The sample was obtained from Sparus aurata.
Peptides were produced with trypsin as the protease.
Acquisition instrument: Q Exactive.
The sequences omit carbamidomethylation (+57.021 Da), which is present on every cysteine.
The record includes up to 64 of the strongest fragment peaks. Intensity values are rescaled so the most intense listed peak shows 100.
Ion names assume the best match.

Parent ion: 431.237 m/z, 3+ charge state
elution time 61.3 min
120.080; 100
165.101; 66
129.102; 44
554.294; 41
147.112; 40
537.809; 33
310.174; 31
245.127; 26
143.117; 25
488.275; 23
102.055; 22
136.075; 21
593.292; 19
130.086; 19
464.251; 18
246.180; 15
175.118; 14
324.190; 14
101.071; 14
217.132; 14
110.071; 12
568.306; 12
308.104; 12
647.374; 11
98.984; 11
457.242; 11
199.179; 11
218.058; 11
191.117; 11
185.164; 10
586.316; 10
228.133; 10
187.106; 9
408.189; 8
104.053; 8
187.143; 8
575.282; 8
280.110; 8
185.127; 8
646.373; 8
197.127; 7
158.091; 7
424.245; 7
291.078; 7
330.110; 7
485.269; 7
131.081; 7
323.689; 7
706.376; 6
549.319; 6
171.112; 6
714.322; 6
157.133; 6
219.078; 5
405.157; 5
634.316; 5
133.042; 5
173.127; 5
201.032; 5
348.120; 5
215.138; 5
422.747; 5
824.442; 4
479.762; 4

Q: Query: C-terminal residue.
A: Lysine (K)

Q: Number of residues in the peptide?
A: The peptide is 11 residues long.

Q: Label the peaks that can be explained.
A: y1 +K (147.112) | y2 +V (246.180) | y4 +SM (464.251) | y5 +E (593.292) | y6 +L (706.376) | b4 (485.269) | b5 +T (586.316) | y1-H2O (129.102) | y1-NH3 (130.086) | y5-H2O (575.282) | b5-H2O (568.306) | immonium Q (101.071) | immonium E (102.055) | immonium M (104.053)

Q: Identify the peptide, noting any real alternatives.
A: KVQETLESMVK 0.99